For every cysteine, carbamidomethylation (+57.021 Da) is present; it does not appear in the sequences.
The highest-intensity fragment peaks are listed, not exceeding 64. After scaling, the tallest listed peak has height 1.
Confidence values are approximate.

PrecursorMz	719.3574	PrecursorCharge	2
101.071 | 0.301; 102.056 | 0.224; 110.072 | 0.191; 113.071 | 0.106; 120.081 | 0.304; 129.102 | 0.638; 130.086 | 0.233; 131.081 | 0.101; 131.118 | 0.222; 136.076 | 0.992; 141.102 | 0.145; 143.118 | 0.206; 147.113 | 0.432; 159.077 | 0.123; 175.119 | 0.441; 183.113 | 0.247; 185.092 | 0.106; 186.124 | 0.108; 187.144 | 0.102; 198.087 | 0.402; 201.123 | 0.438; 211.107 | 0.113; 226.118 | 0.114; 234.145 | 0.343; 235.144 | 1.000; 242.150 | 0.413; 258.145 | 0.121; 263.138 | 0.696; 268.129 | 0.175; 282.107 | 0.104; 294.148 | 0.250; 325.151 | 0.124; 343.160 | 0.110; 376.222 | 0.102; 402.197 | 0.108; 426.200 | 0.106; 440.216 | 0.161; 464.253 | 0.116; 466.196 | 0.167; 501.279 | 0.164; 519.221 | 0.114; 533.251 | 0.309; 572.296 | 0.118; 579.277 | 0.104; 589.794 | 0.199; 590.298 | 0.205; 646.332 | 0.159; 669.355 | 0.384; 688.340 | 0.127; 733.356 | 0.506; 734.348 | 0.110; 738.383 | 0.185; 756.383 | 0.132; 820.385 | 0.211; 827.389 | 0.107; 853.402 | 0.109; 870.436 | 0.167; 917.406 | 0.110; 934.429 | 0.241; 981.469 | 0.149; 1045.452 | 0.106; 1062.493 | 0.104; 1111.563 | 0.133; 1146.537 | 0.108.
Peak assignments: immonium Q 101.071; y_1-H2O 129.102; y_1-NH3 130.086; immonium Y 136.076; y_1 147.113; a_2 235.144; b_2 263.138; y_2 294.148; int GLGD 343.160; b_3 376.222; y_4-CH4SO 402.197; int PGLGD 440.216; y_4 466.196; y_5 579.277; y_7-CH4SO 669.355; y_7 733.356; y_8-CH4SO 756.383; y_8 820.385; y_9-CH4SO 870.436; y_9-NH3 917.406; y_9 934.429; y_10-NH3 1045.452; y_10 1062.493
Top hit: YVLQNSPGLGDM[+15.9949]K
Confidence: 99%
Next best: none found
Modified residues: oxidation on M12; Calculated mass: 1436.6970 Da; Precursor error: +2.3 ppm; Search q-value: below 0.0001; Taxon: Phaeodactylum tricornutum; Order not fixed by the main ion series: Y1-V2, P7-G8, G10-D11

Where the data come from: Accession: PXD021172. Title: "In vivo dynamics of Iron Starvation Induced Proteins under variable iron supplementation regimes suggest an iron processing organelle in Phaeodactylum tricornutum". Sample origin: Phaeodactylum tricornutum. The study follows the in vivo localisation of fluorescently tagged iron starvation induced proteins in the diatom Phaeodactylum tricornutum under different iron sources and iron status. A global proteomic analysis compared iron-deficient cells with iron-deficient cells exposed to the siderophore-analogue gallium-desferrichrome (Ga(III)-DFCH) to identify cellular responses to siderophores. Recorded for this sample: material: cells. The enzyme used for digestion was trypsin. Instrument = Q Exactive Plus.